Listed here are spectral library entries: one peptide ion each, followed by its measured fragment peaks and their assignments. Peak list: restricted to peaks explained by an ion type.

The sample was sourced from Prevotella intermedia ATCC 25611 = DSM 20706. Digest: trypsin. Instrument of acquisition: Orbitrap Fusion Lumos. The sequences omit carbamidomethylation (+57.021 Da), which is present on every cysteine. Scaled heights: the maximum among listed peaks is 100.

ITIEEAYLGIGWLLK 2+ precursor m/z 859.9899
136.075 | 17 (Imm-Y)
187.144 | 39 (a2)
197.128 | 89 (b2-H2O)
215.139 | 60 (b2)
310.213 | 100 (b3-H2O)
330.132 | 22 (int(EEA))
357.193 | 29 (int(IGW))
477.235 | 25 (int(EAYL))
616.381 | 40 (y5)
729.466 | 25 (y6)
786.489 | 82 (y7)
899.577 | 40 (y8)
1062.634 | 41 (y9)
1133.669 | 39 (y10)
1262.712 | 40 (y11)
1391.756 | 61 (y12)
Estimated confidence: confident, 99%

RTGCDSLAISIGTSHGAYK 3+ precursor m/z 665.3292
110.071 | 3 (Imm-H)
129.102 | 4 (y1-H2O)
130.086 | 3 (y1-NH3)
147.112 | 6 (y1)
157.133 | 3 (int(LA-CO))
173.128 | 11 (int(SL-CO))
183.113 | 2 (int(SL-H2O))
185.128 | 2 (int(LA))
201.123 | 6 (int(SL))
254.150 | 5 (int(SLA-H2O))
272.160 | 3 (int(SLA))
310.176 | 4 (y2)
330.132 | 4 (b6-H2O^2)
339.137 | 4 (b6^2)
383.167 | 2 (int(GTSH))
386.674 | 8 (b7-H2O^2)
395.679 | 8 (b7^2)
410.701 | 7 (y8^2)
422.192 | 3 (b8-H2O^2)
431.198 | 19 (b8^2)
438.234 | 10 (y4)
458.237 | 2 (y9-H2O^2)
467.243 | 6 (y9^2)
487.739 | 3 (b9^2)
501.754 | 2 (y10-H2O^2)
510.759 | 8 (y10^2)
522.250 | 6 (b10-H2O^2)
531.256 | 9 (b10^2)
567.301 | 3 (y11^2)
575.293 | 9 (y5)
590.234 | 8 (b5)
659.256 | 9 (b6-H2O)
662.326 | 9 (y6)
677.266 | 29 (b6)
762.355 | 6 (a7)
763.371 | 15 (y7)
790.350 | 46 (b7)
802.383 | 9 (y8-H2O)
807.389 | 3 (b16^2)
807.891 | 3 (b16^2 M+1)
820.394 | 83 (y8)
833.392 | 11 (a8)
842.908 | 4 (b17^2)
843.404 | 5 (b17^2 M+1)
861.388 | 100 (b8)
915.464 | 2 (y9-H2O)
924.437 | 3 (b18^2)
933.477 | 26 (y9)
946.477 | 8 (a9)
974.471 | 20 (b9)
1002.499 | 6 (y10-H2O)
1020.510 | 58 (y10)
1043.492 | 21 (b10-H2O)
1061.503 | 21 (b10)
1133.593 | 12 (y11)
1174.584 | 3 (b11)
1204.629 | 6 (y12)
Estimated confidence: confident, 99%